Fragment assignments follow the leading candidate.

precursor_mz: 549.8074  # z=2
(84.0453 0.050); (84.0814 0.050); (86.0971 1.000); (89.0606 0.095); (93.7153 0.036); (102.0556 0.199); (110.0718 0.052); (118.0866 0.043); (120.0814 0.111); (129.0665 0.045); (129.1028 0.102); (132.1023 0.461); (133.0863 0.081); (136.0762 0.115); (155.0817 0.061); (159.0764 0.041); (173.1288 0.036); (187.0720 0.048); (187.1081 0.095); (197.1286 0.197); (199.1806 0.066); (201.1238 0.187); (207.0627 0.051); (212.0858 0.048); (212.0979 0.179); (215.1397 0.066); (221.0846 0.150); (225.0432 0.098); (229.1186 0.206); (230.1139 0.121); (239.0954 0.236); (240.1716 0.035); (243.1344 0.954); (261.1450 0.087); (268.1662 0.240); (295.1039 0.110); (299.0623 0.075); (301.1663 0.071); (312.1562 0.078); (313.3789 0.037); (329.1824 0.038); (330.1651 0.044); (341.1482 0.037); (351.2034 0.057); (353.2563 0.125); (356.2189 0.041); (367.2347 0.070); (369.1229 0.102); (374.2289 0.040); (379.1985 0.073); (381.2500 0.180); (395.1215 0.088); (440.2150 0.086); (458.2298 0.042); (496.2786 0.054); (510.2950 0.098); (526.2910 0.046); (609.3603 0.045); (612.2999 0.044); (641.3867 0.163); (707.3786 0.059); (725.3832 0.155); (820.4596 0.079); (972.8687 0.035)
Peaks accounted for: 132.1023 is y1 +L, 261.1450 is y2 +E, 374.2289 is y3 +I, 641.3867 is y6 +PGL, 229.1186 is b2 +VE, 330.1651 is b3 +T, 458.2298 is b4 +Q, 612.2999 is b6 +PG, 725.3832 is b7 +L, 243.1344 is y2-H2O, 356.2189 is y3-H2O, 312.1562 is b3-H2O, 440.2150 is b4-H2O, 707.3786 is b7-H2O, 820.4596 is b8-H2O, 201.1238 is a2, 155.0817 is int. PG, 230.1139 is int. TQ, 268.1662 is int. PGL, 381.2500 is int. PGLI, 510.2950 is int. PGLIE, 84.0453 is E-H2O immonium, 86.0971 is L/I immonium, 102.0556 is E immonium
Candidates, best first:
- VETQPGLIEL: 0.99
Modifications: none | Chemical formula: C49H83N11O17 | Precursor mass error: +3.1 ppm | Bond coverage: 7 of 9 | Protein: Nucleoporin NUP188 (NUP188, Q5SRE5) | Position in protein: 926-935 | Residues the ladder does not order: V1-E2, P5-G6

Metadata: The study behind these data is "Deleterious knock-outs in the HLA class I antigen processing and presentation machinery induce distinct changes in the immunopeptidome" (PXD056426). The sample analysed here came from Homo sapiens. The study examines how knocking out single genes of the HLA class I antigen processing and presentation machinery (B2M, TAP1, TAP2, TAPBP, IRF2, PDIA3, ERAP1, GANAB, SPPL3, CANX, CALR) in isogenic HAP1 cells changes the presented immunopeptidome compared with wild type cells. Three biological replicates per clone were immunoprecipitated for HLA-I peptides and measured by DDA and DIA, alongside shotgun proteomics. No protease digestion was performed before the peptides were measured. Fragment spectra were generated by HCD and measured on Q Exactive HF.